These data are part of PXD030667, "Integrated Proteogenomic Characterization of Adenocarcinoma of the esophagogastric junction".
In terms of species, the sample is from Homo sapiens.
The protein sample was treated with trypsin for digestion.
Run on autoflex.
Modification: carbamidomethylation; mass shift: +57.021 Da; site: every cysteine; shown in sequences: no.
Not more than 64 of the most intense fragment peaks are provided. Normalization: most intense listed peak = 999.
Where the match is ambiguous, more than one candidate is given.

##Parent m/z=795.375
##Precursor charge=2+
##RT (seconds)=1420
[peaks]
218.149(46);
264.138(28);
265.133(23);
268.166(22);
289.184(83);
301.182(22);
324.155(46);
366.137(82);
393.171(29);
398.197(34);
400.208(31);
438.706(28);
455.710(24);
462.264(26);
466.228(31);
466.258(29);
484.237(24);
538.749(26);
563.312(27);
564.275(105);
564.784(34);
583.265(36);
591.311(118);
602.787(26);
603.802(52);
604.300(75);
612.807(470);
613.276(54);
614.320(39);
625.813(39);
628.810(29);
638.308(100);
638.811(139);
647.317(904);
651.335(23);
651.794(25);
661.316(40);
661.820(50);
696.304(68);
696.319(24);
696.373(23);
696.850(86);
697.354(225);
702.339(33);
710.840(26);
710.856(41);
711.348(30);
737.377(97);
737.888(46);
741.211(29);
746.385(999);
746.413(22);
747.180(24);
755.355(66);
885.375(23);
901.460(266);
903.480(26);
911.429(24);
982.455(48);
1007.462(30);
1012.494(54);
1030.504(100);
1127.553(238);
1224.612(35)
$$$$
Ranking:
1) VVS[Phospho]PPEPEKEEAAK, 0.99
Theoretical neutral mass: 1588.7386 Da
Intensity explained: 69%
Bonds covered: 7 of 13
From protein: Cell cycle and apoptosis regulator protein 2 (CCAR2, Q8N163)
Position in protein: 567-580
Measured neutral mass: 1588.735 Da
Stretches of unproven order: P7-E11, A13-K14
Fragment assignments:
* 218.149 = y(2)
* 268.166 = b(3)-H3PO4
* 289.184 = y(3)
* 324.155 = int(PPE)
* 366.137 = b(3)
* 462.264 = b(5)-H3PO4
* 484.237 = int(EPEK)
* 564.275 = y(10)++
* 591.311 = b(6)-H3PO4
* 603.802 = y(11)-H2O++
* 604.300 = y(11)-NH3++
* 612.807 = y(11)++
* 613.276 = int(PEKEE)
* 647.317 = y(12)-H3PO4++
* 696.304 = y(12)++
* 696.850 = y(13)-H3PO4++
* 746.385 = precursor-H3PO4++
* 901.460 = y(8)
* 1012.494 = y(9)-H2O
* 1030.504 = y(9)
* 1127.553 = y(10)
* 1224.612 = y(11)